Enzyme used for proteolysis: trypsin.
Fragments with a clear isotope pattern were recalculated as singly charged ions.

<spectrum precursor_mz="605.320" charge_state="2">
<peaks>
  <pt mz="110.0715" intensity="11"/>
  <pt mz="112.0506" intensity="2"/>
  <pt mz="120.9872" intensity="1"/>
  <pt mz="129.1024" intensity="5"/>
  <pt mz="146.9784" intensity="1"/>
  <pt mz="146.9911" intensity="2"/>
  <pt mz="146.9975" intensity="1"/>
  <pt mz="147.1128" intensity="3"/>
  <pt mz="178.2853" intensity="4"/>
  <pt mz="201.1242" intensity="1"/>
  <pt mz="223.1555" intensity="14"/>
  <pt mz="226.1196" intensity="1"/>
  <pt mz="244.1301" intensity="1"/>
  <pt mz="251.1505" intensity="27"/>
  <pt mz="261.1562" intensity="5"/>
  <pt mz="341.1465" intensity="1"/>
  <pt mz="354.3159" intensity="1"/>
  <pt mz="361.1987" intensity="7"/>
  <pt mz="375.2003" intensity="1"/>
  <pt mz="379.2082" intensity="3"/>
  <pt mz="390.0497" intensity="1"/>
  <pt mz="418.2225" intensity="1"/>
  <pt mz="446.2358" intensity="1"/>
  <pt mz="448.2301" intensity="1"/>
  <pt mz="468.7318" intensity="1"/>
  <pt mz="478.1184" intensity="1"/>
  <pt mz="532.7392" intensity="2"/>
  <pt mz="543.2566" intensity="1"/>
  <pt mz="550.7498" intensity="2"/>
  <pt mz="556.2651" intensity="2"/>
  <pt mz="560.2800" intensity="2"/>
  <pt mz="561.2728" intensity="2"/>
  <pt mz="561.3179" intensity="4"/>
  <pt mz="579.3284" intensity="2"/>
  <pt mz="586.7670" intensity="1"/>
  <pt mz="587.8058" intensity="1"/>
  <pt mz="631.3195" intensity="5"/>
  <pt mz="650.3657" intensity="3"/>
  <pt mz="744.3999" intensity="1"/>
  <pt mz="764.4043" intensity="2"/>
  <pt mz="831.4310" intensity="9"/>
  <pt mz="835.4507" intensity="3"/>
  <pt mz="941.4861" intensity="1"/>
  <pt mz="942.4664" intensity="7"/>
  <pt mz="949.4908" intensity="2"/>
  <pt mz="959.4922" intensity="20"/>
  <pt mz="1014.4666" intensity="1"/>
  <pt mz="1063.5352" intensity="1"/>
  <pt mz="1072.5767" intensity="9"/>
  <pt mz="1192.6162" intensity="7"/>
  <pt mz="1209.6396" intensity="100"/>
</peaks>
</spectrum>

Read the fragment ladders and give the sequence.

For precursor m/z 605.320 and charge 2+: neutral mass 1208.625 Da.

With water plus a proton (19.018) as the starting point, the y ladder from the C-terminus reads:
y1 147.1128: +128.0950 = K
y2 261.1562: +114.0434 = N
y3 375.2003: +114.0441 = N
y4 446.2358: +71.0355 = A
y5 560.2800: +114.0442 = N
y6 631.3195: +71.0395 = A
y7 744.3999: +113.0804 = L/I
y8 831.4310: +87.0311 = S
y9 959.4922: +128.0612 = Q
y10 1072.5767: +113.0845 = L/I
Last y -> MH+ (whole peptide): 137.06 = H

b ladder, starting at 1.007 for a proton, read from the N-terminus:
b2 251.1505: +250.1432 = a gap that could be H + L/I
b3 379.2082: +128.0577 = Q
b5 579.3284: +200.1202 = a gap that could be L/I + S, or T + V
b6 650.3657: +71.0373 = A
b7 764.4043: +114.0386 = N
b8 835.4507: +71.0464 = A
b9 949.4908: +114.0401 = N
b10 1063.5352: +114.0444 = N
MH+ - H2O - last b ion: 128.09 = K

Calculated mass 1208.626 Da; matched peptide HLQSIANANNK. The mass differences alone cannot distinguish L from I.

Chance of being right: 0.99
Fragment ions: 1209.6396 -> parent, 251.1505 -> b2, 959.4922 -> y9, 223.1555 -> a2, 110.0715 -> imm H, 1072.5767 -> y10, 831.4310 -> y8, 942.4664 -> y9-NH3, 361.1987 -> b3-H2O, 261.1562 -> y2, 631.3195 -> y6, 129.1024 -> y1-H2O, 561.3179 -> b5-H2O, 835.4507 -> b8, 147.1128 -> y1, 650.3657 -> b6, 379.2082 -> b3, 949.4908 -> b9, 579.3284 -> b5, 560.2800 -> y5, 764.4043 -> b7, 744.3999 -> y7, 941.4861 -> y9-H2O, 446.2358 -> y4, 201.1242 -> int. SI, 448.2301 -> b4-H2O, 375.2003 -> y3, 244.1301 -> y2-NH3, 1063.5352 -> b10, 418.2225 -> b8++, 543.2566 -> y5-NH3